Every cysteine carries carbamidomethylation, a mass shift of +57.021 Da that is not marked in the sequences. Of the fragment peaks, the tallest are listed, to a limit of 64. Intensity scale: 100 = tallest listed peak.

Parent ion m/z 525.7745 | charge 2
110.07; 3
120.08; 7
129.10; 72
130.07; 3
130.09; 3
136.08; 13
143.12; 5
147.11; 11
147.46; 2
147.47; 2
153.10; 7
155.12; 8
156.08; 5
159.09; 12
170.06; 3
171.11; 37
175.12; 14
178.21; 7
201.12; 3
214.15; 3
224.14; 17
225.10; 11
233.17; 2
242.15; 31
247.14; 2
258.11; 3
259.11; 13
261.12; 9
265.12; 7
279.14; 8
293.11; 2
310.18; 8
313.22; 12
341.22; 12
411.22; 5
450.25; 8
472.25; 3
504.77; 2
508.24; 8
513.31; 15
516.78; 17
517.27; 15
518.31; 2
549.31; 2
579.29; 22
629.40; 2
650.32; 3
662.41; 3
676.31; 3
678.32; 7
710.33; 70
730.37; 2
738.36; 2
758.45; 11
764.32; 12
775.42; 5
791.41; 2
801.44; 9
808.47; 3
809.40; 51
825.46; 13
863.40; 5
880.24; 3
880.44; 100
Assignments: 175.12: y1 +R, 450.25: y3 +QF, 579.29: y4 +E, 710.33: y5 +M, 809.40: y6 +V, 880.44: y7 +A, 171.11: b1 +[Acetyl]-K, 242.15: b2 +A, 341.22: b3 +V, 472.25: b4 +M, 224.14: b2-H2O, 143.12: a1, 214.15: a2, 313.22: a3, 258.11: internal EQ, 120.08: Imm-F
Sequence: [Acetyl]-KAVMEQFR
Match confidence: highly likely
Molecular formula: C46H75N13O13S
Calculated monoisotopic mass: 1049.5328 Da
Precursor mass error: +1.6 ppm
Backbone bonds with an ion: 6 of 7

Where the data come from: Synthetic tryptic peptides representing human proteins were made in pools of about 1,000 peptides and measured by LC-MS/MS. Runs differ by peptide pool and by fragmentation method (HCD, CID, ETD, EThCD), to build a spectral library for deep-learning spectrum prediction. Experimental condition: run type: standard; material: synthetic tryptic peptide pool. Which instrument and fragmentation? Orbitrap Fusion ETD and HCD. The peptides are synthetic standards.